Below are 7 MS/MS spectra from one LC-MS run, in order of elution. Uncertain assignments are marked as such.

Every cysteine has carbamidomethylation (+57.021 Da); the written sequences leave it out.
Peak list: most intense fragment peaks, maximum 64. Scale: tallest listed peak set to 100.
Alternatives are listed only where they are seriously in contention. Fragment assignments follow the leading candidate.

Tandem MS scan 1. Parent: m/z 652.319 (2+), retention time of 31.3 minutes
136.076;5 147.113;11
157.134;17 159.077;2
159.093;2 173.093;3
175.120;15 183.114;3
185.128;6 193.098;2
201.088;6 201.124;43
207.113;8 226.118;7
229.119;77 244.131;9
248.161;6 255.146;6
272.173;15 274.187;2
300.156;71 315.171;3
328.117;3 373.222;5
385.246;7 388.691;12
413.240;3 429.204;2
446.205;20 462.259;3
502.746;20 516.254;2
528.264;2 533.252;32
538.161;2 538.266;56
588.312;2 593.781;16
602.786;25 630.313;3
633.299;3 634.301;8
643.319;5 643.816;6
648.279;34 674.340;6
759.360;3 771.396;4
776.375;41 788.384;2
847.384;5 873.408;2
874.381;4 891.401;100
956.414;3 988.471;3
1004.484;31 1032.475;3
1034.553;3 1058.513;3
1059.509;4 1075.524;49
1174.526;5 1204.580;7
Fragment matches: 175.120 = y1 +R, 272.173 = y2 +P, 373.222 = y3 +T, 533.252 = y4 +C, 648.279 = y5 +D, 776.375 = y6 +K, 388.691 = y6^2, 891.401 = y7 +D, 446.205 = y7^2, 1004.484 = y8 +L, 502.746 = y8^2, 1075.524 = y9 +A, 538.266 = y9^2, 602.786 = y10^2 +E, 229.119 = b2 +VE, 300.156 = b3 +A, 413.240 = b4 +L, 528.264 = b5 +D, 771.396 = b7 +KD, 1032.475 = b9 +CT, 255.146 = y2-17, 874.381 = y7-17, 593.781 = y10-18^2, 201.124 = a2, 385.246 = a4, 643.319 = precursor-18^2, 157.134 = int AL-28, 173.093 = int EA-28, 185.128 = int AL, 201.088 = int EA, 244.131 = int DK, 643.816 = precursor-18^2 iso1
Top hit: VEALDKDCTPR
Posterior probability: 0.75
Other possibilities: none of these (prob. 0.25)

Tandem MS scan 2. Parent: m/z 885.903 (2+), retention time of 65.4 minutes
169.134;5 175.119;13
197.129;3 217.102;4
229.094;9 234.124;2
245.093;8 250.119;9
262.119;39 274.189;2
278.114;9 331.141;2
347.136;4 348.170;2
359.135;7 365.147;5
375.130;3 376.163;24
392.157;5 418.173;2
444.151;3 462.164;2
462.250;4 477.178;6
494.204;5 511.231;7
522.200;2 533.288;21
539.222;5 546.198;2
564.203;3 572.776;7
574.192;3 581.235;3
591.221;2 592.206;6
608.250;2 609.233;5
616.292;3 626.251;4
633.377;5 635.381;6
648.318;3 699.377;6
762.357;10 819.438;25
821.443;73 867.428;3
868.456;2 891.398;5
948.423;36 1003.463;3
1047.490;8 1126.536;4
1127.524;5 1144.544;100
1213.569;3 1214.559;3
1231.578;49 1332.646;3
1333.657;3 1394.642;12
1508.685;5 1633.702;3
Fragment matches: 175.119 = y1 +R, 274.189 = y2 +V, 462.250 = y4 +GM, 533.288 = y5 +A, 648.318 = y6 +D, 762.357 = y7 +N, 891.398 = y8 +E, 948.423 = y9 +G, 1047.490 = y10 +V, 1144.544 = y11 +P, 572.776 = y11^2, 1231.578 = y12 +S, 616.292 = y12^2, 1394.642 = y13 +Y, 1508.685 = y14 +N, 262.119 = b2 +FN, 376.163 = b3 +N, 539.222 = b4 +Y, 1126.536 = y11-18, 1127.524 = y11-17, 1213.569 = y12-18, 1214.559 = y12-17, 245.093 = b2-17, 359.135 = b3-17, 522.200 = b4-17, 608.250 = b5-18, 609.233 = b5-17, 234.124 = a2, 348.170 = a3, 511.231 = a4, 169.134 = int PV-28, 197.129 = int PV, 229.094 = int NN, 250.119 = int NY-28, 278.114 = int NY, 347.136 = int NYS-18, 365.147 = int NYS, 392.157 = int NNY
Top hit: FNNYSPVGENDAGMVR selected as M+1
Posterior probability: 0.99

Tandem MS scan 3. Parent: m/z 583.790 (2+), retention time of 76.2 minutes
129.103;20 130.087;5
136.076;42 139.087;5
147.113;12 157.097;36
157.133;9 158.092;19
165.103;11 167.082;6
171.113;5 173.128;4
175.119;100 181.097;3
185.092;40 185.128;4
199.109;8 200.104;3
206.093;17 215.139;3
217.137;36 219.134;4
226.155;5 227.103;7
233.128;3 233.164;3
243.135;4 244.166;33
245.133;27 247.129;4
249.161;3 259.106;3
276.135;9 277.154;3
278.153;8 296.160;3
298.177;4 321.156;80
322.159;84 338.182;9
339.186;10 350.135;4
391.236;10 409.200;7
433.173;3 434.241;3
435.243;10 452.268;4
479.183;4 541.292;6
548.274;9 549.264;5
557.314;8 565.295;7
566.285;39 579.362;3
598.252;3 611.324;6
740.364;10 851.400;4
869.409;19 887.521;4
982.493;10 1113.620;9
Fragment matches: 147.113 = y1 +K, 244.166 = y2 +P, 391.236 = y3 +F, 611.324 = y5 +GY, 740.364 = y6 +E, 869.409 = y7 +E, 982.493 = y8 +I, 185.092 = b2 +[Acetyl]-AA, 298.177 = b3 +I, 129.103 = y1-18, 130.087 = y1-17, 226.155 = y2-18, 851.400 = y7-18, 167.082 = b2-18, 157.097 = a2, 350.135 = int EGY, 136.076 = Y immonium
Top hit: [Acetyl]-AAIEEGYFPK
Posterior probability: 0.75
Other possibilities: none of these (prob. 0.25)

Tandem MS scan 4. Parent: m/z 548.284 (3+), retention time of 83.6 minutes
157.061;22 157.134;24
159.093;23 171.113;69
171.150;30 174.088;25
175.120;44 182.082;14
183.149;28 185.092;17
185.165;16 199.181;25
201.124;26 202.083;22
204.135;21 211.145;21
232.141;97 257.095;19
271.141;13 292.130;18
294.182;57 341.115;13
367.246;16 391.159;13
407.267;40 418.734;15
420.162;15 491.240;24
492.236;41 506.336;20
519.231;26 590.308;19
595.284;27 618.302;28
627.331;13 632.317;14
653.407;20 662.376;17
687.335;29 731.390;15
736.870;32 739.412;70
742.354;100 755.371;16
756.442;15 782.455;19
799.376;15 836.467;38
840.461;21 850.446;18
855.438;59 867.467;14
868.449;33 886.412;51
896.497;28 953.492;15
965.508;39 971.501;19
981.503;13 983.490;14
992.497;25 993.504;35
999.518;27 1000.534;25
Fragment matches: 175.120 = y1 +R, 232.141 = y2 +G, 174.088 = y3^2 +D, 595.284 = y5 +TF, 742.354 = y6 +F, 855.438 = y7 +I, 992.497 = y8 +H, 687.335 = y12^2, 736.870 = y13^2 +V, 171.113 = b2 +AV, 420.162 = int N[Ammonia-loss]GQH
Top hit: AVVVN[Ammonia-loss]GQHIFTFDGR
Posterior probability: 0.50
Other possibilities: AVVVNGQ[Ammonia-loss]HIFTFDGR (prob. 0.20); none of these (prob. 0.30)
Positional isomers that this scan does not fully resolve.

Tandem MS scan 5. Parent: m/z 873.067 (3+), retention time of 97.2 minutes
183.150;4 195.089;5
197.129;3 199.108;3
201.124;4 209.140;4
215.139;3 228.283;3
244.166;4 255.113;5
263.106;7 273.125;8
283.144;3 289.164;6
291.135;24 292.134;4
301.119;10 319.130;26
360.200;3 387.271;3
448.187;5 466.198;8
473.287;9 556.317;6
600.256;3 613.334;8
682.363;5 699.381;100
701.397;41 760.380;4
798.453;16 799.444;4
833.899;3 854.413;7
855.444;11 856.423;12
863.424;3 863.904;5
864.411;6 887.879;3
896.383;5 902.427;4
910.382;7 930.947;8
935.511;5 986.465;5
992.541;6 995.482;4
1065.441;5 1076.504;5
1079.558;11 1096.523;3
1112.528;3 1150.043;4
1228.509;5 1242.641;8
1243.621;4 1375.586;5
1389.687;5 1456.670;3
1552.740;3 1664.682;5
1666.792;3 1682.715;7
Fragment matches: 289.164 = y2 +NR, 360.200 = y3 +A, 473.287 = y4 +L, 699.381 = y6 +PE, 798.453 = y7 +V, 935.511 = y8 +H, 992.541 = y9 +G, 1079.558 = y10 +S, 1242.641 = y11 +Y, 1389.687 = y12 +F, 1552.740 = y13 +Y, 1666.792 = y14 +N, 833.899 = y14^2, 902.427 = y15^2 +H, 930.947 = y16^2 +G, 1076.504 = y18^2 +YQ, 1150.043 = y19^2 +F, 319.130 = b2 +[Acetyl]-EF, 466.198 = b3 +F, 1065.441 = b8, 1228.509 = b9 +Y, 1375.586 = b10 +F, 1682.715 = b13 +YSG, 910.382 = b14^2 +H, 682.363 = y6-17, 986.465 = y17-17^2, 301.119 = b2-18, 448.187 = b3-18, 1664.682 = b13-18, 291.135 = a2, 195.089 = int GH, 197.129 = int VP
Top hit: [Acetyl]-EFFYQGHNYFYSGHVPELANR
Posterior probability: 0.80
Other possibilities: none of these (prob. 0.20)

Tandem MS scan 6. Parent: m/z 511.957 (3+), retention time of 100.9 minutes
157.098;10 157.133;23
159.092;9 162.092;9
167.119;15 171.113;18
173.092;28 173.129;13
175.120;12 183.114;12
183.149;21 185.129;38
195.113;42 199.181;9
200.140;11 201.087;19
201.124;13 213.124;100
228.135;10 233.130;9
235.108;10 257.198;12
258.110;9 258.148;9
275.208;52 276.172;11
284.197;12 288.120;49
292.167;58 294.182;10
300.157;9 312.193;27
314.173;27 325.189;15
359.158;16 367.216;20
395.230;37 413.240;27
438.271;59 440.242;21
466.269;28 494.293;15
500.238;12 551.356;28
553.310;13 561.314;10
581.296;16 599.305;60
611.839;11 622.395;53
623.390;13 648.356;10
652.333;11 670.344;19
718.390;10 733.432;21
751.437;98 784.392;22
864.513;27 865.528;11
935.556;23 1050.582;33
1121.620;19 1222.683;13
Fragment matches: 275.208 = y2 +KK, 438.271 = y3 +Y, 551.356 = y4 +I, 622.395 = y5 +A, 751.437 = y6 +E, 864.513 = y7 +I, 935.556 = y8 +A, 1050.582 = y9 +D, 1121.620 = y10 +A, 561.314 = y10^2, 611.839 = y11^2 +T, 213.124 = b2 +[Acetyl]-LG, 312.193 = b3 +V, 413.240 = b4 +T, 599.305 = b6 +AD, 670.344 = b7 +A, 257.198 = y2-18, 733.432 = y6-18, 367.216 = y6-18^2, 195.113 = b2-18, 294.182 = b3-18, 395.230 = b4-18, 466.269 = b5-18, 581.296 = b6-18, 652.333 = b7-18, 185.129 = a2, 284.197 = a3, 157.098 = int GV, 173.092 = int TA, 173.129 = int VT-28, 183.114 = int VT-18, 201.087 = int EA, 201.124 = int VT, 258.110 = int ADA, 258.148 = int GVT, 288.120 = int TAD, 292.167 = int YK, 300.157 = int DAI, 314.173 = int AIE, 359.158 = int TADA
Top hit: [Acetyl]-LGVTADAIEAIYKK
Posterior probability: 0.80
Other possibilities: none of these (prob. 0.20)

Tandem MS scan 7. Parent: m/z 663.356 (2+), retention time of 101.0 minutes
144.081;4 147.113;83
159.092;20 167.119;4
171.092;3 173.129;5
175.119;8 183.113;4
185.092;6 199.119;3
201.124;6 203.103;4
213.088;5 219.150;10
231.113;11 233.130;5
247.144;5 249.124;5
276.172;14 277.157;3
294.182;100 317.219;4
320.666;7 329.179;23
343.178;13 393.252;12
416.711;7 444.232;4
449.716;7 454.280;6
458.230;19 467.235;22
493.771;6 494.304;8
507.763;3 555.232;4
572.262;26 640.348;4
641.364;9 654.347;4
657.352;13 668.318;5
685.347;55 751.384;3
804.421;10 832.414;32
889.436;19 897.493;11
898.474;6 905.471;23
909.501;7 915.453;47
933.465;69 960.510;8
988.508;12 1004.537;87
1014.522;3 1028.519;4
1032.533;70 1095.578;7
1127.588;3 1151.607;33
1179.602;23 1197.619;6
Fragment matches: 147.113 = y1 +K, 294.182 = y2 +F, 393.252 = y3 +V, 494.304 = y4 +T, 641.364 = y5 +F, 1028.519 = y8 +CNI, 1127.588 = y9 +V, 199.119 = b1 +[Acetyl]-R, 572.262 = b4 +VCN, 685.347 = b5 +I, 343.178 = b5^2, 832.414 = b6 +F, 416.711 = b6^2, 933.465 = b7 +T, 467.235 = b7^2, 1032.533 = b8 +V, 1179.602 = b9 +F, 276.172 = y2-18, 277.157 = y2-17, 555.232 = b4-17, 668.318 = b5-17, 915.453 = b7-18, 458.230 = b7-18^2, 1014.522 = b8-18, 507.763 = b8-18^2, 657.352 = a5, 804.421 = a6, 905.471 = a7, 1004.537 = a8, 1151.607 = a9, 654.347 = precursor-18^2, 173.129 = int TV-28, 183.113 = int TV-18, 201.124 = int TV, 219.150 = int VF-28, 231.113 = int FT-18, 247.144 = int VF, 249.124 = int FT
Top hit: [Acetyl]-RVCNIFTVFK
Posterior probability: 0.85
Other possibilities: none of these (prob. 0.15)

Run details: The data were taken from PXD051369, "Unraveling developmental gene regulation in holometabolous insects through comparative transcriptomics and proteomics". Species sampled: Bombyx mori. The sample: material: whole animal; time: pupa, day 3 post-pupation; stage: pupa. The protease here was trypsin. MS2 spectra: HCD, acquired on Orbitrap Exploris 480.